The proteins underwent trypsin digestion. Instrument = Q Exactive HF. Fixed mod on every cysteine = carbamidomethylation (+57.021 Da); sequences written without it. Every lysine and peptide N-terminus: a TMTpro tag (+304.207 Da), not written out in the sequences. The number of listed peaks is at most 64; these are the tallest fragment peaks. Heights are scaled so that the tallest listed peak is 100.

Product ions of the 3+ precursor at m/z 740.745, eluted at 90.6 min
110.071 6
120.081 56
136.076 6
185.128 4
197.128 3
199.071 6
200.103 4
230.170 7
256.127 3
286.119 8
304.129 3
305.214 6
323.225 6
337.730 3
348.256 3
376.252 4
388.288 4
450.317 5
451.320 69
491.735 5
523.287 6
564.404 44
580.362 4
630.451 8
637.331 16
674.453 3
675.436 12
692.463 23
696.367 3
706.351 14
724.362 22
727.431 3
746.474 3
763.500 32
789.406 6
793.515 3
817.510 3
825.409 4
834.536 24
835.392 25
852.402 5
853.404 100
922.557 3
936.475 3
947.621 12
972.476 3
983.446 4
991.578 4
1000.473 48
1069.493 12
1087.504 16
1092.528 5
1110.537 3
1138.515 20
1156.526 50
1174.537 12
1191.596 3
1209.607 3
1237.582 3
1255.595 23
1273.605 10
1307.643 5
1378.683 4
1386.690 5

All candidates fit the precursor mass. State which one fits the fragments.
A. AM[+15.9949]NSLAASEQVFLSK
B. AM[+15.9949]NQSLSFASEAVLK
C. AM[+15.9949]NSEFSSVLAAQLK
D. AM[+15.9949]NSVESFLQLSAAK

Option: C; peptide: AM[+15.9949]NSEFSSVLAAQLK. For the b and y ions, the match counts are 5 for A, 5 for B, 16 for C and 6 for D.

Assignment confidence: high
Assigned peaks:
ion	m/z
y1	451.320
y2	564.404
y3	692.463
y4	763.500
y5	834.536
y6	947.621
b1	376.252
b2	523.287
b3	637.331
b4	724.362
b5	853.404
b6	1000.473
b7	1087.504
b8	1174.537
b9	1273.605
b10	1386.690
y3-H2O	674.453
y3-NH3	675.436
y4-NH3	746.474
y5-NH3	817.510
b4-H2O	706.351
b5-CH4SO	789.406
b5-H2O	835.392
b6-CH4SO	936.475
b6-NH3	983.446
b7-H2O	1069.493
b8-CH4SO	1110.537
b8-H2O	1156.526
b9-CH4SO	1209.607
b9-H2O	1255.595
a1	348.256
a4	696.367
a5	825.409
a6	972.476
int. LA	185.128
int. AQ	200.103
immonium F	120.081
tag ion	305.214